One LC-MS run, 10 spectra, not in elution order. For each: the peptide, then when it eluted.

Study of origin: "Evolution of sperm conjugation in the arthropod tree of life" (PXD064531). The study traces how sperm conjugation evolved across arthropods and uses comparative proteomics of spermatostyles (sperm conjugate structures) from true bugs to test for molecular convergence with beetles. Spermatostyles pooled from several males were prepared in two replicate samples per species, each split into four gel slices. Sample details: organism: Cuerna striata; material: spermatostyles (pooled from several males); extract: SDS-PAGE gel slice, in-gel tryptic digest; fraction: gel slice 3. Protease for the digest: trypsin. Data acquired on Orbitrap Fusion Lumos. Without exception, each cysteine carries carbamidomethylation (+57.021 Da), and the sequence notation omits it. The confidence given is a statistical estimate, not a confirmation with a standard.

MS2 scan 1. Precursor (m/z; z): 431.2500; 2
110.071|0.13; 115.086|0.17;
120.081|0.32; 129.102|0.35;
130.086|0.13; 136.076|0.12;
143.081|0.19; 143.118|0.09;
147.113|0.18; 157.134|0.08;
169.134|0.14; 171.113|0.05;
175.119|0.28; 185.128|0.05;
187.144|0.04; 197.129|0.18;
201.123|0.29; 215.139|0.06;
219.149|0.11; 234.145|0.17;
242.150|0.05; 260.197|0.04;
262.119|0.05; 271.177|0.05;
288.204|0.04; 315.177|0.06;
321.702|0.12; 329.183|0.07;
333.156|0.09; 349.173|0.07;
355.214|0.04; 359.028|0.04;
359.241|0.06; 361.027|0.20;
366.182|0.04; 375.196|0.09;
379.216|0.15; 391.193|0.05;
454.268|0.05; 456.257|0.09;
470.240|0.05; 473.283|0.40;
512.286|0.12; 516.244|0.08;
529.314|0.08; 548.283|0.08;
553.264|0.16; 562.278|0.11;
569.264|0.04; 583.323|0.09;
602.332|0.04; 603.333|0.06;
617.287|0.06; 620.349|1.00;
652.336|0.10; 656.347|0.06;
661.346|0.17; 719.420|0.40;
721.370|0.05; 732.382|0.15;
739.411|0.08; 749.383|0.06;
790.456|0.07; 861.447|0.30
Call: AAVFNAIR (confident, 99%)
Peak labels: 115.09 -> a2; 120.08 -> Imm-F; 143.08 -> b2; 175.12 -> y1; 242.15 -> b3; 271.18 -> y2-NH3; 288.20 -> y2; 333.16 -> internal FNA; 359.24 -> y3; 456.26 -> y4-NH3; 473.28 -> y4; 620.35 -> y5; 719.42 -> y6; 790.46 -> y7
RT: 55.2 min

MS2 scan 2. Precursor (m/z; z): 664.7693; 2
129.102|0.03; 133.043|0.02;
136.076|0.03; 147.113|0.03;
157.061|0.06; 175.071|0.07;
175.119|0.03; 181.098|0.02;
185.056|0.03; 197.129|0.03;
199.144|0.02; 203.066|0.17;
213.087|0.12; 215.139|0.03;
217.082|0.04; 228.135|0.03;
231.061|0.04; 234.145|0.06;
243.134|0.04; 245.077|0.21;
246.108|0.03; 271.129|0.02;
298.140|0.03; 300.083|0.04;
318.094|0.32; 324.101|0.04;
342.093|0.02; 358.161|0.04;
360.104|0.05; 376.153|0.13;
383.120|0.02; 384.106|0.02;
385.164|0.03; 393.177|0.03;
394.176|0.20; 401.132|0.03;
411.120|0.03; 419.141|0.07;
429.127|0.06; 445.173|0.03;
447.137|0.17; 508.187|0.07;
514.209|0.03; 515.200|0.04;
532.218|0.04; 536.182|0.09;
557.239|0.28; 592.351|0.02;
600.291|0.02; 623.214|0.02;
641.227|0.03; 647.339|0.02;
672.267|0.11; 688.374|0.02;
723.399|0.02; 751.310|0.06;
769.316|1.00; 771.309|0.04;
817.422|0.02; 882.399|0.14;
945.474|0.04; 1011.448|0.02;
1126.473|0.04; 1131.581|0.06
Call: SDDELPDYCSK (confident, 99%)
Peak labels: 129.10 -> y1-H2O; 133.04 -> Imm-C(cam); 136.08 -> Imm-Y; 147.11 -> y1; 175.07 -> a2; 185.06 -> b2-H2O; 203.07 -> b2; 213.09 -> internal PD; 215.14 -> internal EL-CO; 217.08 -> internal DE-CO; 231.06 -> internal DD; 234.15 -> y2; 243.13 -> internal EL; 245.08 -> internal DE; 300.08 -> b3-H2O; 318.09 -> b3; 324.10 -> internal YC; 342.09 -> internal DDE-H2O; 358.16 -> internal DEL; 360.10 -> internal DDE; 376.15 -> internal PDY; 385.16 -> y6(2+); 394.18 -> y3; 419.14 -> a4; 429.13 -> b4-H2O; 447.14 -> b4; 536.18 -> internal PDYC; 557.24 -> y4; 623.21 -> internal PDYCS; 672.27 -> y5; 751.31 -> y6-H2O; 769.32 -> y6; 882.40 -> y7; 1011.45 -> y8; 1126.47 -> y9
RT: 51.9 min

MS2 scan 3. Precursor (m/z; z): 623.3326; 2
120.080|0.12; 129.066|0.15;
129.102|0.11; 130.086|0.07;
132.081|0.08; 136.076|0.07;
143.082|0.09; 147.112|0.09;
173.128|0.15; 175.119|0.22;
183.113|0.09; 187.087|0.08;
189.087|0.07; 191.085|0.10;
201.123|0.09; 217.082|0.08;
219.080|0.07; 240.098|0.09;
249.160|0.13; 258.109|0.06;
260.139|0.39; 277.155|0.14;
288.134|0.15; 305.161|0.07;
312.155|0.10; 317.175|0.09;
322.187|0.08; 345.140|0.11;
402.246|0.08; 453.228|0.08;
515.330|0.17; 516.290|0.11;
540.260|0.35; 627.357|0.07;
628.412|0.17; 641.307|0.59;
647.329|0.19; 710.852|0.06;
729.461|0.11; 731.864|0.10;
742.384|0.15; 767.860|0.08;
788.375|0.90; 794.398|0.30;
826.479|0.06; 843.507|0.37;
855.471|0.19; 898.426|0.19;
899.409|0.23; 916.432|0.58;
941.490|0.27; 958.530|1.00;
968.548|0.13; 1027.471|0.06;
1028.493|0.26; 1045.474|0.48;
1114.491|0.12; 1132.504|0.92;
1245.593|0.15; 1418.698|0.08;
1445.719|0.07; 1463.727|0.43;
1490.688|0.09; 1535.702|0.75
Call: TWDNTIINIR (confident, 99%)
Peak labels: 175.12 -> y1; 260.14 -> a2; 288.13 -> b2; 402.25 -> y3; 515.33 -> y4; 628.41 -> y5; 729.46 -> y6; 826.48 -> y7-NH3; 843.51 -> y7; 958.53 -> y8
Probable co-eluting peptide: IYILDVAANPR (2+), giving 277.16 -> b2; 627.36 -> y6; 742.38 -> y7; 855.47 -> y8; 968.55 -> y9
RT: 80.6 min

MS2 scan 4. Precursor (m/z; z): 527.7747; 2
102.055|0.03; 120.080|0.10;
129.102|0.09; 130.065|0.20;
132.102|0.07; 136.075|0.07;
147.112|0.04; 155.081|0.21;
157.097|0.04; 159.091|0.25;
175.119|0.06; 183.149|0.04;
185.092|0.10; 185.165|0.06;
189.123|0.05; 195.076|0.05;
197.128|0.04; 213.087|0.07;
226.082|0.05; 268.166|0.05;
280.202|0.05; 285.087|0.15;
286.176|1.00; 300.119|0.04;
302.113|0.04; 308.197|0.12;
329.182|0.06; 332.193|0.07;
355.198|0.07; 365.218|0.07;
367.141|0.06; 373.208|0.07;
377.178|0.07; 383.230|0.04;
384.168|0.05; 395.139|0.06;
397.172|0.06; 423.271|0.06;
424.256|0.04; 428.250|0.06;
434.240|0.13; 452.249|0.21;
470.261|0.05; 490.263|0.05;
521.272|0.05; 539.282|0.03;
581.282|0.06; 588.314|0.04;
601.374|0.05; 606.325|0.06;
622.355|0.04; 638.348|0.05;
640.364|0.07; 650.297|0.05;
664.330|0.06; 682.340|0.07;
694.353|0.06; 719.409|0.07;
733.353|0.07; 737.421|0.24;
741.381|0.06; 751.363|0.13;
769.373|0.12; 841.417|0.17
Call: ETSPPLGSPGL (confident, 99%)
Peak labels: 102.06 -> a1; 132.10 -> y1; 189.12 -> y2; 213.09 -> b2-H2O; 268.17 -> y3-H2O; 286.18 -> y3; 300.12 -> b3-H2O; 308.20 -> internal PPL; 355.20 -> y4-H2O; 365.22 -> internal PPLG; 373.21 -> y4; 397.17 -> b4-H2O; 452.25 -> internal PPLGS; 622.36 -> y7-H2O; 640.36 -> y7; 664.33 -> b7-H2O; 682.34 -> b7; 719.41 -> y8-H2O; 737.42 -> y8; 741.38 -> a8; 751.36 -> b8-H2O; 769.37 -> b8
RT: 74.7 min

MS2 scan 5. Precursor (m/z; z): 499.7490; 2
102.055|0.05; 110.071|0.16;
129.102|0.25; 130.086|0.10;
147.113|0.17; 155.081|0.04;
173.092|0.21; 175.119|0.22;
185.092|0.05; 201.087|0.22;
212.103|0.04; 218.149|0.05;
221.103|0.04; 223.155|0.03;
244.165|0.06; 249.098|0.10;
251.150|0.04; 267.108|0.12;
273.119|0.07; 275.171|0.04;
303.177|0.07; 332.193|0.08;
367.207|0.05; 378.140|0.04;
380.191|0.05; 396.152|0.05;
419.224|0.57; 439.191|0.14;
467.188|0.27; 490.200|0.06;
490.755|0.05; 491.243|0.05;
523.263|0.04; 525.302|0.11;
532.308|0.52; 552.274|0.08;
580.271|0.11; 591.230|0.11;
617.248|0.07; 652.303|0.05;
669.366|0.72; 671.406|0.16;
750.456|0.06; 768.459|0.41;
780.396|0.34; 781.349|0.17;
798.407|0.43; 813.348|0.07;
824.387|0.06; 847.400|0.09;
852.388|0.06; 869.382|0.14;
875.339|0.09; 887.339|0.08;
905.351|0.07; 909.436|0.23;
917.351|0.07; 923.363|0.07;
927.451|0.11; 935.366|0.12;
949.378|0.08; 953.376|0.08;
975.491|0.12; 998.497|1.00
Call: AEEHISGGAK (confident, 99%)
Peak labels: 102.06 -> Imm-E; 110.07 -> Imm-H; 129.10 -> y1-H2O; 130.09 -> y1-NH3; 147.11 -> y1; 173.09 -> a2; 201.09 -> b2; 218.15 -> y2; 223.16 -> internal HI-CO; 249.10 -> internal EH-H2O; 251.15 -> internal HI; 267.11 -> internal EH; 273.12 -> internal SGGA; 275.17 -> y3; 332.19 -> y4; 378.14 -> internal EEH-H2O; 380.19 -> internal EHI; 396.15 -> internal EEH; 419.22 -> y5; 439.19 -> a4; 467.19 -> b4; 532.31 -> y6; 552.27 -> a5; 580.27 -> b5; 669.37 -> y7; 780.40 -> y8-H2O; 781.35 -> b8; 798.41 -> y8; 824.39 -> a9; 852.39 -> b9; 909.44 -> y9-H2O; 927.45 -> y9
RT: 18.4 min

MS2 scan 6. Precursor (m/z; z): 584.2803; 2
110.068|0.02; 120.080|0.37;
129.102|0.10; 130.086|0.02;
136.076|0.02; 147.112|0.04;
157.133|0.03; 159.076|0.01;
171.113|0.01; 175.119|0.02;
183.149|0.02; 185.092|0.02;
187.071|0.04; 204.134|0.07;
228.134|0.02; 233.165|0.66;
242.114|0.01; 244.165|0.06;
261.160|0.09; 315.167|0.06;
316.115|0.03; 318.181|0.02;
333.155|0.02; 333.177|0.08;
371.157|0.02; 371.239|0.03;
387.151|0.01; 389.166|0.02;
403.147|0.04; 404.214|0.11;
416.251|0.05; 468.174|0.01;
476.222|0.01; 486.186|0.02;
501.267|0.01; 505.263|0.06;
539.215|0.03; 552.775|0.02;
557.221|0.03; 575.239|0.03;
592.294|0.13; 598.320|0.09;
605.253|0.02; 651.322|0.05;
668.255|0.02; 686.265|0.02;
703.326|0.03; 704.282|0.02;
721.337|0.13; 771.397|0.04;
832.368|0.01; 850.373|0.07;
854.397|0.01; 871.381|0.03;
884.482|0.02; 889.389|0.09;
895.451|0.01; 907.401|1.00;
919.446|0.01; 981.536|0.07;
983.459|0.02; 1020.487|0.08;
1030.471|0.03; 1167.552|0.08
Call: FIGEESTAEGK (confident, 99%)
Peak labels: 120.08 -> Imm-F; 129.10 -> y1-H2O; 130.09 -> y1-NH3; 147.11 -> y1; 159.08 -> internal GE-CO; 171.11 -> internal IG; 187.07 -> internal GE; 204.13 -> y2; 233.17 -> a2; 261.16 -> b2; 315.17 -> y3-H2O; 316.12 -> internal GEE; 318.18 -> b3; 333.18 -> y3; 389.17 -> internal ESTA; 403.15 -> internal GEES; 404.21 -> y4; 505.26 -> y5; 592.29 -> y6; 703.33 -> y7-H2O; 721.34 -> y7; 832.37 -> y8-H2O; 850.37 -> y8; 889.39 -> y9-H2O; 907.40 -> y9; 1020.49 -> y10; 1167.55 -> p
RT: 41.8 min

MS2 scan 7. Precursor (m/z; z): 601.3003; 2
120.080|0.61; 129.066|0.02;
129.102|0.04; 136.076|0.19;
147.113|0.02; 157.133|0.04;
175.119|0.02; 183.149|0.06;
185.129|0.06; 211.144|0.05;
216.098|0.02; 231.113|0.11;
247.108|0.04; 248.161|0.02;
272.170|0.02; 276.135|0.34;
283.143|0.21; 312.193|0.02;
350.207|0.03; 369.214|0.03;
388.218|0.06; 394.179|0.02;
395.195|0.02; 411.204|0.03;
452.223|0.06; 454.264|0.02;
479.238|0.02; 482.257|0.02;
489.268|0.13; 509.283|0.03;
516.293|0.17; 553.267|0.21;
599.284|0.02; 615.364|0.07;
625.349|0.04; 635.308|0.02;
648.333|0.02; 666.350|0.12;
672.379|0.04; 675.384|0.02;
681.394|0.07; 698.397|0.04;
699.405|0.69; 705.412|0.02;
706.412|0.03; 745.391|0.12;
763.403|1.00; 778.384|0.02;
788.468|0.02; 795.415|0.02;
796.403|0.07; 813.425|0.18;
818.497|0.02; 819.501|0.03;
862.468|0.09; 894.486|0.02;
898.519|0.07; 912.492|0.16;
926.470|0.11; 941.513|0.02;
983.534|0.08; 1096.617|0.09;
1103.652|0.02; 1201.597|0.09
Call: GAFYPLTGM(ox)TK (confident, 99%)
Peak labels: 120.08 -> Imm-F; 129.07 -> b2; 129.10 -> y1-H2O; 136.08 -> Imm-Y; 147.11 -> y1; 183.15 -> internal PL-CO; 211.14 -> internal PL; 248.16 -> y2; 276.14 -> b3; 312.19 -> internal PLT; 369.21 -> internal PLTG; 388.22 -> y4-CH4SO; 395.20 -> y3; 452.22 -> y4; 489.27 -> y5-CH4SO; 553.27 -> y5; 648.33 -> y6-H2O; 666.35 -> y6; 699.41 -> y7-CH4SO; 745.39 -> y7-H2O; 763.40 -> y7; 862.47 -> y8-CH4SO; 926.47 -> y8; 1201.60 -> p
RT: 63.9 min

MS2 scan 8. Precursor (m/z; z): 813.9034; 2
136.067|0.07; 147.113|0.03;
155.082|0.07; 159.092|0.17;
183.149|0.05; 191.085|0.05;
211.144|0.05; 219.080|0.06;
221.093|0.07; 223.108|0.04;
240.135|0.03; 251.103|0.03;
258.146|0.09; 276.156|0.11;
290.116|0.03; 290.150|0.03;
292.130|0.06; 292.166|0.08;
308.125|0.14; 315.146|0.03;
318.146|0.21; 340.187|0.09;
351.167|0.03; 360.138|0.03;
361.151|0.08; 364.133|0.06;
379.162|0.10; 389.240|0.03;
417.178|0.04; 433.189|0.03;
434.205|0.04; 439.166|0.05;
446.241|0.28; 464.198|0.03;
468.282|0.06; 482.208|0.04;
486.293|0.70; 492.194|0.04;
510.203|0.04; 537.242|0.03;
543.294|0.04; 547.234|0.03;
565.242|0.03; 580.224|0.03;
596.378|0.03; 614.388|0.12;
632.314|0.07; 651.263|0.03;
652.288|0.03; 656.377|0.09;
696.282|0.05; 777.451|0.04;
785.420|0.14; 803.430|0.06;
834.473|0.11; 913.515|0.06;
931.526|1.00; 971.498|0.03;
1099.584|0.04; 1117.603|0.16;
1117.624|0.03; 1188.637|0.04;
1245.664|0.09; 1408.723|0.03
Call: MSYGAWPGYKPIEK (confident, 99%)
Peak labels: 147.11 -> y1; 155.08 -> internal PG; 159.09 -> Imm-W; 183.15 -> internal PI-CO; 191.09 -> a2; 211.14 -> internal PI; 219.08 -> b2; 221.09 -> internal YG; 223.11 -> internal SY-CO; 251.10 -> internal SY; 258.15 -> y2-H2O; 276.16 -> y2; 290.12 -> internal SYG-H2O; 292.13 -> internal YGA; 292.17 -> internal YK; 308.13 -> internal SYG; 315.15 -> internal GAW; 318.15 -> internal PGY; 340.19 -> internal PIE; 364.13 -> b3-H2O; 379.16 -> internal SYGA; 389.24 -> y3; 439.17 -> b4; 446.24 -> internal PGYK; 468.28 -> y4-H2O; 482.21 -> a5; 486.29 -> y4; 492.19 -> b5-H2O; 510.20 -> b5; 543.29 -> internal PGYKP; 596.38 -> y5-H2O; 614.39 -> y5; 656.38 -> internal PGYKPI; 696.28 -> b6; 777.45 -> y6; 834.47 -> y7; 913.52 -> y8-H2O; 931.53 -> y8; 1117.60 -> y9; 1188.64 -> y10; 1245.66 -> y11; 1408.72 -> y12
RT: 66.6 min

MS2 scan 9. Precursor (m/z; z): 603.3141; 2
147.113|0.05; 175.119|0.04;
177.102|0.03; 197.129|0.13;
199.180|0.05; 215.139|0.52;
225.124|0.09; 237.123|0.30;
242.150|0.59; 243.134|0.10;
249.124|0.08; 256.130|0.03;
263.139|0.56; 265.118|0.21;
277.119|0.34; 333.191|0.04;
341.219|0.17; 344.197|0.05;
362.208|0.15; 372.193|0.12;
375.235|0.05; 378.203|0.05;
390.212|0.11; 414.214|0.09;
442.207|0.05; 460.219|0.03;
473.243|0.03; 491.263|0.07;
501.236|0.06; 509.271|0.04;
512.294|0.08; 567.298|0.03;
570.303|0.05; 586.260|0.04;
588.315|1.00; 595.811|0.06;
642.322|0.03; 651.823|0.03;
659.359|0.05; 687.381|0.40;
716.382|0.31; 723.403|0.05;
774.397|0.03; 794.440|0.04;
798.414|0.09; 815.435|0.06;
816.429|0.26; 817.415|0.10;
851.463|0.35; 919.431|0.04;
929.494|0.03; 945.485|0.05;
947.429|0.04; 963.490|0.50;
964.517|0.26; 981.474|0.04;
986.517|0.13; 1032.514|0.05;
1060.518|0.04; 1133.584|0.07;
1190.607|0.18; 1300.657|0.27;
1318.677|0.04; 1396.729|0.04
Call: EIFEVPTGWK (confident, 99%)
Peak labels: 147.11 -> y1; 197.13 -> internal VP; 215.14 -> a2; 225.12 -> b2-H2O; 243.13 -> b2; 249.12 -> internal FE-CO; 256.13 -> internal PTG; 277.12 -> internal FE; 333.19 -> y2; 344.20 -> y6(2+); 362.21 -> a3; 372.19 -> b3-H2O; 390.21 -> y3; 442.21 -> internal PTGW; 473.24 -> y4-H2O; 491.26 -> y4; 501.24 -> b4-H2O; 570.30 -> y5-H2O; 588.32 -> y5; 687.38 -> y6; 798.41 -> b7-H2O; 816.43 -> b7; 945.49 -> y8-H2O; 963.49 -> y8
Probable co-eluting peptide: AGIIGATLSFGAK (2+), giving 242.15 -> b3; 509.27 -> y5; 723.40 -> y7; 794.44 -> y8; 851.46 -> y9
RT: 86.5 min

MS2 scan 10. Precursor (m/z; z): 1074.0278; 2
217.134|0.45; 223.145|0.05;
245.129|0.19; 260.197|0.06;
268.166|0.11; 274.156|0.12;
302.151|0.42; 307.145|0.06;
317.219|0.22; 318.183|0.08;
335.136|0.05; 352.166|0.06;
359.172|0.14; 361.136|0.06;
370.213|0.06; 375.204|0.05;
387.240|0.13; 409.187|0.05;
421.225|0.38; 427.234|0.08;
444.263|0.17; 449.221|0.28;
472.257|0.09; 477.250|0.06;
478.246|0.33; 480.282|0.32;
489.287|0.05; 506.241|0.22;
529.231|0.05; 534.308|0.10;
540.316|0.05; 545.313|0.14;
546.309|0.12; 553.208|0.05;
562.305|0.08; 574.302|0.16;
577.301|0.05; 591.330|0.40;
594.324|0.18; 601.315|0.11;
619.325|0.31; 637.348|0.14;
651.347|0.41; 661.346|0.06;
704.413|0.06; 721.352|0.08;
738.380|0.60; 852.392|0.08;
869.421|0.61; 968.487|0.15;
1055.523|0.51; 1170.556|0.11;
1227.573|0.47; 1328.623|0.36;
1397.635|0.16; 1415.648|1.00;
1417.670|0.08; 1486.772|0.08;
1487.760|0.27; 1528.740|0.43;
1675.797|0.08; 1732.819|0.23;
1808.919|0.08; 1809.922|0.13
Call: LGPFGFISTGDSVMSGNYGLK (confident, 99%)
Peak labels: 217.13 -> internal PF-CO; 245.13 -> internal PF; 260.20 -> y2; 268.17 -> b3; 302.15 -> internal GPF; 317.22 -> y3; 318.18 -> internal GFI; 335.14 -> internal GNY; 352.17 -> internal FGF; 359.17 -> internal GPFG; 361.14 -> internal STGD; 444.26 -> a5; 449.22 -> internal PFGF; 472.26 -> b5; 480.28 -> y4; 562.31 -> internal PFGFI; 577.30 -> y5-NH3; 591.33 -> a6; 594.32 -> y5; 601.32 -> b6-H2O; 619.33 -> b6; 651.35 -> y6; 721.35 -> y7-NH3; 738.38 -> y7; 852.39 -> y8-NH3; 869.42 -> y8; 968.49 -> y9; 1055.52 -> y10; 1170.56 -> y11; 1227.57 -> y12; 1328.62 -> y13; 1397.64 -> y14-H2O; 1415.65 -> y14; 1528.74 -> y15; 1675.80 -> y16; 1732.82 -> y17
RT: 106.8 min